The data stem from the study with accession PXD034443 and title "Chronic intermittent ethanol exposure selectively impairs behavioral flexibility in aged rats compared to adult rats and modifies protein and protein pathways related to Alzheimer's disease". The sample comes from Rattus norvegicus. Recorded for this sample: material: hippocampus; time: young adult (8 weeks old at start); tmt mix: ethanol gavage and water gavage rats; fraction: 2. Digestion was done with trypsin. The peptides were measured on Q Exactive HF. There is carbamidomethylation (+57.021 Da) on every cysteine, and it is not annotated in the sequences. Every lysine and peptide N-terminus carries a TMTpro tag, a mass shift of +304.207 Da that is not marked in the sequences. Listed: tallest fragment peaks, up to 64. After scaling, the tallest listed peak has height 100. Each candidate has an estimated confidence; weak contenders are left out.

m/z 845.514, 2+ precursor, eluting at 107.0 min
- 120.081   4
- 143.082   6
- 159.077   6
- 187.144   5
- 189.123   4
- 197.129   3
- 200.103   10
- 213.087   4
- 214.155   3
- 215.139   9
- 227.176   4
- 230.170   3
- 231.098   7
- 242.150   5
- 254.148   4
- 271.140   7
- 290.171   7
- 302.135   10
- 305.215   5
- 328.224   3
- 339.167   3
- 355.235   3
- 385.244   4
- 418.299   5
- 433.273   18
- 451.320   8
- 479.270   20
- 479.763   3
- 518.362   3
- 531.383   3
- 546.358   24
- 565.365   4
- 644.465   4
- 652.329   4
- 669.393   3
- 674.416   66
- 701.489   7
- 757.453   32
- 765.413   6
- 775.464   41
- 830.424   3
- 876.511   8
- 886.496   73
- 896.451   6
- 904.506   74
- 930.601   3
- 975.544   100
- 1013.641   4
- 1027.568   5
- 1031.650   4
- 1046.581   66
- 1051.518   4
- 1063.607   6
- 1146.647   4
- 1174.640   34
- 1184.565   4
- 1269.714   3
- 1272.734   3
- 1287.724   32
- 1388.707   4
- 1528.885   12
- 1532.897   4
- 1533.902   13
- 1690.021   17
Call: LFIQSLEGLLPR (tentative, 45%) or something else (tentative, 55%)
Neutral mass: 1689.013 Da
Annotation: 1690.021 = p, 876.511 = b5-NH3, 418.299 = b1, 305.215 = intact tag, 565.365 = b2, 120.081 = F immonium, 1272.734 = y11